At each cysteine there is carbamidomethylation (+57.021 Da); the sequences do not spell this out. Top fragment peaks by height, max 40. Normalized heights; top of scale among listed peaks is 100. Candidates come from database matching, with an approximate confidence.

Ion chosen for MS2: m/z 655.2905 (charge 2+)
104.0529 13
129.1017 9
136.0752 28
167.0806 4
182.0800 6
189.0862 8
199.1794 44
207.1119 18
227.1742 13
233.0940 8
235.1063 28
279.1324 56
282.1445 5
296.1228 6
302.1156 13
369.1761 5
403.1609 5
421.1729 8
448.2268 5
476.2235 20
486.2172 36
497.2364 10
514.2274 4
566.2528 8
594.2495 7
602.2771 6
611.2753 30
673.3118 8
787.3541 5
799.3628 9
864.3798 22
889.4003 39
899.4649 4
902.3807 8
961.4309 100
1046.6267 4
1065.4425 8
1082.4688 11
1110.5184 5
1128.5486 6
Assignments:
y1 +Y 182.0800
y2 +P 279.1324
y9 889.4003
b2 +ST 189.0862
b4 +MT 421.1729
b3-H2O 302.1156
b4-H2O 403.1609
PPS internal 282.1445
PPSS internal 369.1761
PPSSGA internal 497.2364
immonium M 104.0529
immonium Y 136.0752
First choice: STMTPPSSGANPY
Confidence in the match: high, 90%
Mods: none; Chemical formula: C55H84N14O21S; Monoisotopic mass: 1308.5656 Da; Mass error: +0.6 ppm; Bonds covered: 4 of 12; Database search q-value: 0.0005; Observed mass: 1308.566 Da; Residues whose order the peaks leave open: S1-T2, M3-T4, P5-N11

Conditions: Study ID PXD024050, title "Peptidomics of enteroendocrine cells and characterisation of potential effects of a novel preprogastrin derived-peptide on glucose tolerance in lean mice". Sample from Mus musculus. FACS-sorted cells or tissue homogenised in 6 M guanidine HCl, 80% acetonitrile precipitation, HLB µElution SPE, reduction and alkylation; nano-flow LC-MS/MS on Q Exactive Plus, data-dependent acquisition, PEAKS identification. The peptides were measured without protease digestion.